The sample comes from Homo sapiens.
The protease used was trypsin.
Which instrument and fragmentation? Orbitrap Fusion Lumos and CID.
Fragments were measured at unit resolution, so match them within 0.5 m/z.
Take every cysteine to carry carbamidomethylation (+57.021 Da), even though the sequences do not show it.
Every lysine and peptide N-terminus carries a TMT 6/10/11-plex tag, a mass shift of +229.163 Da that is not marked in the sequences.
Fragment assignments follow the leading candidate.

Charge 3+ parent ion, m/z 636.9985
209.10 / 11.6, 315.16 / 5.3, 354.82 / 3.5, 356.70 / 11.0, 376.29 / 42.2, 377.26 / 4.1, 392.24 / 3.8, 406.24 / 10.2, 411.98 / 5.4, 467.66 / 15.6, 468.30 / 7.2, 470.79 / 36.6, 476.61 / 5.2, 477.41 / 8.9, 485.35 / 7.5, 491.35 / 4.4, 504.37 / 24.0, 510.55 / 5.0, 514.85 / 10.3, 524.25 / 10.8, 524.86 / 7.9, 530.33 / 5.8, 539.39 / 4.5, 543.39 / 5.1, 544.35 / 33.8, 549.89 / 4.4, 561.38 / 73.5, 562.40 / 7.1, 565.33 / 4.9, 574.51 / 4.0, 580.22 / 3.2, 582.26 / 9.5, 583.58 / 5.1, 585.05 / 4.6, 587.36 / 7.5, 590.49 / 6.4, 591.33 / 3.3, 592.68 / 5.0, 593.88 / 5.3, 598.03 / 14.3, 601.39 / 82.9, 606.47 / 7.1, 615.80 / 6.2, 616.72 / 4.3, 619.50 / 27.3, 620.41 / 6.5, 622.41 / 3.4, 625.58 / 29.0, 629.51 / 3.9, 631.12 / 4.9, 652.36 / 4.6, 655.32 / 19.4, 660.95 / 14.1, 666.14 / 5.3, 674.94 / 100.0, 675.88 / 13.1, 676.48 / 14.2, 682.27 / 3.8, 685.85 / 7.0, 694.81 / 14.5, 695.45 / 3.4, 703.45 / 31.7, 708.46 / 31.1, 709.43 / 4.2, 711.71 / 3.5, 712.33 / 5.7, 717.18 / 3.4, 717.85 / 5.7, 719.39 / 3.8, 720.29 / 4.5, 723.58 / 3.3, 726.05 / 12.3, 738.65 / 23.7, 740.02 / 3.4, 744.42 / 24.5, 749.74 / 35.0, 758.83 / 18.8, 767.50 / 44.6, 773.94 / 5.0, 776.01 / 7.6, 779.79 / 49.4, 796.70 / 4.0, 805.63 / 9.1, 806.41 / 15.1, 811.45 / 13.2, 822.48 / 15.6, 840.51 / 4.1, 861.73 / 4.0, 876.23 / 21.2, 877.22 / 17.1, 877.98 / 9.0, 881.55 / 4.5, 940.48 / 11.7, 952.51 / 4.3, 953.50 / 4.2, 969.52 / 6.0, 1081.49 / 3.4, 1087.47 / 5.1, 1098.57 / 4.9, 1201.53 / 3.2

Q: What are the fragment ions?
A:
b4^2+: 356.70
y1: 376.29
y1 13C: 377.26
b5^2+: 406.24
b6^2+: 470.79
y6^2+: 485.35
y2: 504.37
y3-H2O: 543.39
b7^2+: 544.35
y7^2+: 549.89
y3: 561.38
y3 13C: 562.40
b8^2+: 601.39
b9^2+: 674.94
b10-NH3^2+ or b10-H2O^2+: 694.81
b10^2+: 703.45
y4: 708.46
y4 13C: 709.43
b4: 712.33
b11-NH3^2+ or b11-H2O^2+: 758.83
b11^2+: 767.50
b5: 811.45
y5: 822.48
b6: 940.48
y6: 969.52
b7: 1087.47
y7: 1098.57
b8: 1201.53

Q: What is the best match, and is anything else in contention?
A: HNCAVEFNFGQK [firm]

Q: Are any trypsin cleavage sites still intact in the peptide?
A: No, none.

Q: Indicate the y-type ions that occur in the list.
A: y1, y2, y3, y4, y5, y6 and y7.

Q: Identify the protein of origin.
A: Heterogeneous nuclear ribonucleoprotein U (HNRNPU, Q00839), residues 451 to 462.

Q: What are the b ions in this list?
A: b4, b5, b6, b7, b8, b9, b10 and b11.